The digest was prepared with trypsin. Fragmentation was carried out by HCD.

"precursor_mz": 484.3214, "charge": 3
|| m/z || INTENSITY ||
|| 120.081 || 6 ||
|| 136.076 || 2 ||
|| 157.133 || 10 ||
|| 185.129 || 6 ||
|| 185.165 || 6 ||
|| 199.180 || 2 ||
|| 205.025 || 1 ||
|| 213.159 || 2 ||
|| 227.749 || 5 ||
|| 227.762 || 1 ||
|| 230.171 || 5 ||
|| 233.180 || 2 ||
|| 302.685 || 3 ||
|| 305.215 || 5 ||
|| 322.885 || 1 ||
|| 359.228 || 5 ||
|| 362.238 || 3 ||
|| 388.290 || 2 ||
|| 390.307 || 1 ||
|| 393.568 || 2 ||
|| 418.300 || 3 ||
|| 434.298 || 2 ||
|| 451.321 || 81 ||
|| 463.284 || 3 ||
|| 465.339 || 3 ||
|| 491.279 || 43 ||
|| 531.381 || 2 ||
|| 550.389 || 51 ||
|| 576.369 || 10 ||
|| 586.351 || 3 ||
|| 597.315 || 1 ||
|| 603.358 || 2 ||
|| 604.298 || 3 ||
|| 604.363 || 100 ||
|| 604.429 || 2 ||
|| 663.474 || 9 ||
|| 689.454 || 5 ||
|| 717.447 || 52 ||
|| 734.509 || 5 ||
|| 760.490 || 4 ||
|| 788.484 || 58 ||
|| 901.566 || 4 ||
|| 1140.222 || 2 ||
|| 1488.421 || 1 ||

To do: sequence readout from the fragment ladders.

Converting the precursor at m/z 484.3214 (3+) to neutral mass gives 1449.942 Da.

The y-ion series, read from the C-terminus, with a start of 19.018 (water plus a proton):
y1 451.321: +432.303 = K(+304.21)
y2 550.389: +99.068 = V
y3 663.474: +113.085 = L/I
y4 734.509: +71.035 = A
MH+ exceeds the last y ion by 716.44, corresponding to a gap, left open

From a start of one proton (1.007), the b ions read from the N-terminal end:
b1 362.238: +361.231 = G with the terminal +304.21
b2 491.279: +129.041 = E
b3 604.363: +113.084 = L/I
b4 717.447: +113.084 = L/I
b5 788.484: +71.037 = A
b6 901.566: +113.082 = L/I
From: last b ion; to: whole peptide (MH+ - H2O); difference: 531.37 = a gap that fits K(+304.21) + V (order open)

Assigned peptide [TMTpro]-GELLALVK[TMTpro], theoretical mass 1449.942 Da. The masses do not tell L from I, so that choice is not read from the ladders.

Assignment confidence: confident
Peak identities:
- 157.133: LA-CO internal
- 185.129: LA internal
- 185.165: LV-CO internal
- 213.159: LV internal
- 305.215: intact tag
- 362.238: b1+
- 434.298: y1-NH3+
- 451.321: y1+
- 463.284: a2+
- 491.279: b2+
- 550.389: y2+
- 576.369: a3+
- 586.351: b3-H2O+
- 604.363: b3+
- 663.474: y3+
- 689.454: a4+
- 717.447: b4+
- 734.509: y4+
- 760.490: a5+
- 788.484: b5+
- 901.566: b6+